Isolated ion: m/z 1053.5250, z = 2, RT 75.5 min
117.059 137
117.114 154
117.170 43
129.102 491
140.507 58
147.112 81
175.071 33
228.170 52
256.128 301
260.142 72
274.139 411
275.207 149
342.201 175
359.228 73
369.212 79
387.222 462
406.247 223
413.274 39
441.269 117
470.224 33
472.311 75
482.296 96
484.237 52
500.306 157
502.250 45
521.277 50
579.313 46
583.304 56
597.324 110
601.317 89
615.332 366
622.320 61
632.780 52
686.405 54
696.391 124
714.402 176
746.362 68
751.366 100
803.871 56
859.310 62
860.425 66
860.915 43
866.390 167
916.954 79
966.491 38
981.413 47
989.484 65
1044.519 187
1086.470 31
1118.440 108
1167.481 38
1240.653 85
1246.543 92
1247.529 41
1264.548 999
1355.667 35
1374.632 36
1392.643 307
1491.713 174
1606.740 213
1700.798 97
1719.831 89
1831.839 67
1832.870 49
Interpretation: SSVLLDVKPWDDETDMKK
Conf.: secure, 99%
Molecular formula: C92H148N22O32S | Theoretical neutral mass: 2105.0351 Da | Precursor error: +0.2 ppm | Intensity explained: 85% | Backbone bonds with an ion: 15 of 17 | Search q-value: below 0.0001 | Source protein: Translation elongation factor EF1B beta/delta subunit guanine nucleotide exchange domain-containing protein (MARPO_0064s0033, A0A2R6WR75) | Protein's organism: Marchantia polymorpha | Measured neutral mass: 2105.035 Da | Stretches of unproven order: P9-W10
Peak assignments: 129.10: y1-H2O; 147.11: y1; 175.07: b2; 228.17: internal VK; 256.13: b3-H2O; 260.14: internal MK; 274.14: b3; 275.21: y2; 342.20: internal LLD; 359.23: a4; 369.21: b4-H2O; 387.22: b4; 406.25: y3; 413.27: internal SVLL; 441.27: internal VLLD; 472.31: a5; 482.30: b5-H2O; 500.31: b5; 521.28: y4; 597.32: b6-H2O; 615.33: b6; 622.32: y5; 632.78: y10²⁺; 686.41: a7; 696.39: b7-H2O; 714.40: b7; 746.36: y12²⁺; 751.37: y6; 803.87: y13²⁺; 866.39: y7; 916.95: y15²⁺; 966.49: y16²⁺; 981.41: y8; 1044.52: precursor-H2O²⁺; 1240.65: b11; 1246.54: y10-H2O; 1247.53: y10-NH3; 1264.55: y10; 1374.63: y11-H2O; 1392.64: y11; 1491.71: y12; 1606.74: y13; 1700.80: b15; 1719.83: y14; 1831.84: b16

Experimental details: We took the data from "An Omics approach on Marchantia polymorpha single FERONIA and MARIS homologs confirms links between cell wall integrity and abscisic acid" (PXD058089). Source organism: Marchantia polymorpha. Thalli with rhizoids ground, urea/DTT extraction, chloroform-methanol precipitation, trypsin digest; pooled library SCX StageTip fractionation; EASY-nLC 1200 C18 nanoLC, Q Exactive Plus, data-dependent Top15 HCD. The sample was digested using trypsin. MS instrument: Q Exactive Plus | fragmentation: HCD.